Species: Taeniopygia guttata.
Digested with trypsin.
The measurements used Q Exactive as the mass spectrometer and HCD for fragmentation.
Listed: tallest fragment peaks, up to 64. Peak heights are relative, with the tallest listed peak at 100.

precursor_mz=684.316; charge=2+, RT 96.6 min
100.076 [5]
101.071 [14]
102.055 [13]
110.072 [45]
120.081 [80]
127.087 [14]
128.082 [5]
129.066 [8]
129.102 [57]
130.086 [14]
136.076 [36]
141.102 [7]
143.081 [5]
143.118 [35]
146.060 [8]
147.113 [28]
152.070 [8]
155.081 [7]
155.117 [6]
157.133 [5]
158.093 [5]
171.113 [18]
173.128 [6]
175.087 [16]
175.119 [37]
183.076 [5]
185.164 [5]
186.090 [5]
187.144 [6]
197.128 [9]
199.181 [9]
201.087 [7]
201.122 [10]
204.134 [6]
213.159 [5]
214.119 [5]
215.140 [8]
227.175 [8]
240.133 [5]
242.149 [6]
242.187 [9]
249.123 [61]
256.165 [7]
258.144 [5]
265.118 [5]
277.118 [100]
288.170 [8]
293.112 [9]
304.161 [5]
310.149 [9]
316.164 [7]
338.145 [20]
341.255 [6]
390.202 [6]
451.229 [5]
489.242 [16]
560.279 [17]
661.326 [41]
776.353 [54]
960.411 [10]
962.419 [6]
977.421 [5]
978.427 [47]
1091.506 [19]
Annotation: 175.12 = y1 | 304.16 = y2 | 489.24 = y4 | 560.28 = y5 | 661.33 = y6 | 776.35 = y7 | 978.43 = y8 | 1091.51 = y9 | 277.12 = b2 | 390.20 = b3 | 158.09 = y1-NH3 | 960.41 = y8-H2O | 249.12 = a2 | 129.07 = internal-AG | 288.17 = internal-IW[Oxidation]-CO | 316.16 = internal-IW[Oxidation] | 101.07 = imm. Q | 102.06 = imm. E | 120.08 = imm. F
Ranking:
* FEIW[Oxidation]DTAGQER	fairly confident, 90%
Elemental formula: C60H86N16O21
Theoretical neutral mass: 1366.6153 Da
Share of listed intensity explained: 52%
Bonds covered: 8 of 10
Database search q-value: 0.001
Precursor neutral mass: 1366.617 Da